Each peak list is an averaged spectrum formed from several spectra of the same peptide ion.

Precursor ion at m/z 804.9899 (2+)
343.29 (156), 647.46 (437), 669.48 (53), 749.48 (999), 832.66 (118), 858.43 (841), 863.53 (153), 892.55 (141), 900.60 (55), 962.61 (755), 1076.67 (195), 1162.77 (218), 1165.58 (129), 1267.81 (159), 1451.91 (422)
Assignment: [TMT6plex]-IGTYNLAISAK[TMT6plex]
Estimated probability: 0.90
Calculated monoisotopic mass: 1607.9652 Da; Intensity explained: 36%; Source protein: Methylthioribose-1-phosphate isomerase (IDI2, B6TZD1); Protein positions: 262-272; Taxon: Zea mays; Residues the ladder does not order: G2-A7, I8-S9, A10-K11
Marked peaks:
343.29 b(1)
647.46 y(4)
863.53 a(6)
962.61 b(7)
1162.77 b(9)

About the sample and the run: The sample comes from Zea mays. Fragmented by CID. Fragment m/z values are accurate only to about 0.5.